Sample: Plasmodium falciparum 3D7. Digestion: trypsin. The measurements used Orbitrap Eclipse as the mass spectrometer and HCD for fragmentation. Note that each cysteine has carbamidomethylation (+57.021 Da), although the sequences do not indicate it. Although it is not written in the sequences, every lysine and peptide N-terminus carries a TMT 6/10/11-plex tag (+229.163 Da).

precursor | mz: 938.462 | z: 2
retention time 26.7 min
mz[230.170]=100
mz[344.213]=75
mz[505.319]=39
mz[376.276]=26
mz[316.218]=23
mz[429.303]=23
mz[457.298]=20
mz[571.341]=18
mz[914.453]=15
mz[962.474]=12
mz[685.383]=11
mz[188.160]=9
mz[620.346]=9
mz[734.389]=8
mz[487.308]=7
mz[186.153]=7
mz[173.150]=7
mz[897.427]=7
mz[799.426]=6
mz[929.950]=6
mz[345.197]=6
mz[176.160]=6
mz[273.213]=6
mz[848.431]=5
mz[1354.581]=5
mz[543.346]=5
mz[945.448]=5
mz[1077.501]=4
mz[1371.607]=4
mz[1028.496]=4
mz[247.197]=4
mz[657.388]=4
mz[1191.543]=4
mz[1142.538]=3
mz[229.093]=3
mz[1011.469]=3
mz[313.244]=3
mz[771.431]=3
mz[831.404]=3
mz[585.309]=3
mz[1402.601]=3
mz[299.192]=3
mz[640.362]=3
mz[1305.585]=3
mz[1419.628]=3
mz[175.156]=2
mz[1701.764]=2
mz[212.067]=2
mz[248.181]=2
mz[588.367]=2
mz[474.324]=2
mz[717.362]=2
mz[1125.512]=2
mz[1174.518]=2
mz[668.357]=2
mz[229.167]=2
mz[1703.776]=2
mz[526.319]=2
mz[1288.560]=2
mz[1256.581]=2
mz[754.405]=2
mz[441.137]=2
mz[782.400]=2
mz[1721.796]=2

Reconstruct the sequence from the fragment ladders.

Given a precursor m/z of 938.462 and a charge of 2+, the neutral mass equals 1874.909 Da.

From the C-terminus, the y series, with water plus one proton (19.018) as its origin:
y1 376.276: +357.258 = K(+229.16)
y2 505.319: +129.043 = E
y3 620.346: +115.027 = D
y4 734.389: +114.043 = N
y5 848.431: +114.042 = N
y6 962.474: +114.043 = N
y7 1077.501: +115.027 = D
y8 1191.543: +114.042 = N
y9 1305.585: +114.042 = N
y10 1419.628: +114.043 = N
From the last y ion to the intact peptide (MH+): 456.29 = a gap consistent with A + R, or L/I + N, or Q + V, after taking off the terminal +229.16

Reading from the N-terminal end, the b series starts at a proton (1.007):
b1 344.213: +343.206 = N with the terminal +229.16
b2 457.298: +113.085 = L/I
b3 571.341: +114.043 = N
b4 685.383: +114.042 = N
b5 799.426: +114.043 = N
b6 914.453: +115.027 = D
b7 1028.496: +114.043 = N
b8 1142.538: +114.042 = N
b9 1256.581: +114.043 = N
b10 1371.607: +115.026 = D
Step from the final b ion to the whole peptide (MH+ - H2O): 486.30 = a gap consistent with E + K(+229.16)

It matches NINNNDNNNDEK, which is 1874.912 Da by calculation. The ladders do not distinguish L from I.

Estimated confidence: firm, 99%
Peak annotations:
229.093	internal NN
230.170	tag ion
316.218	a1
344.213	b1
376.276	y1
429.303	a2
457.298	b2
487.308	y2-H2O
505.319	y2
543.346	a3
571.341	b3
620.346	y3
657.388	a4
668.357	b4-NH3
685.383	b4
717.362	y4-NH3
734.389	y4
771.431	a5
782.400	b5-NH3
799.426	b5
831.404	y5-NH3
848.431	y5
897.427	b6-NH3
914.453	b6
929.950	precursor-NH3++
945.448	y6-NH3
962.474	y6
1011.469	b7-NH3
1028.496	b7
1077.501	y7
1125.512	b8-NH3
1142.538	b8
1174.518	y8-NH3
1191.543	y8
1256.581	b9
1288.560	y9-NH3
1305.585	y9
1354.581	b10-NH3
1371.607	b10
1402.601	y10-NH3
1419.628	y10